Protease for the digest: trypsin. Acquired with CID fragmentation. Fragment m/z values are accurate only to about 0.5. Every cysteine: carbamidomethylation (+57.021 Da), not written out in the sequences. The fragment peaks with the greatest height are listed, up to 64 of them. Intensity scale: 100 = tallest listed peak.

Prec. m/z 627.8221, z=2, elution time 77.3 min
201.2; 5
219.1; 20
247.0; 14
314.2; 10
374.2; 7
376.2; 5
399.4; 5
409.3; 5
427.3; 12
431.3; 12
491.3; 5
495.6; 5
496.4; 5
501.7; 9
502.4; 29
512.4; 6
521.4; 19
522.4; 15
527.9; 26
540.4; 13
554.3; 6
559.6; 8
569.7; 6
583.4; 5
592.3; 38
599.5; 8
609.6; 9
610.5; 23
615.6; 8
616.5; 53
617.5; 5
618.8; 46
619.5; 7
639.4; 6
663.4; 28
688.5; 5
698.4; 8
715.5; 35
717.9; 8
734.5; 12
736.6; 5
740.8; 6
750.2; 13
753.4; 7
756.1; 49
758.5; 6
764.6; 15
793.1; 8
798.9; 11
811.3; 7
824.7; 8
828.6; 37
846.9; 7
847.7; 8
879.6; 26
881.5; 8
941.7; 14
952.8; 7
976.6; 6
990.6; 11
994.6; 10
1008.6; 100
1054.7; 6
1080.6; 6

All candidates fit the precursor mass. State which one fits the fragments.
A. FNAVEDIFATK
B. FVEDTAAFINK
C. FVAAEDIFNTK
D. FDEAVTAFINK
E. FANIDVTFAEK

(B)
The number of matched b and y ions is 1 for A, 14 for B, 3 for C, 9 for D and 2 for E.

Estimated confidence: 99%
What each peak is: 374.2: y3, 521.4: y4, 764.6: y7, 879.6: y8, 1008.6: y9, 247.0: b2, 376.2: b3, 491.3: b4, 734.5: b7, 881.5: b8, 994.6: b9, 431.3: y8-18^2, 990.6: y9-18, 976.6: b9-18, 219.1: a2, 1080.6: a10, 592.3: y5 or b5, 663.4: y6 or b6, 618.8: parent-18^2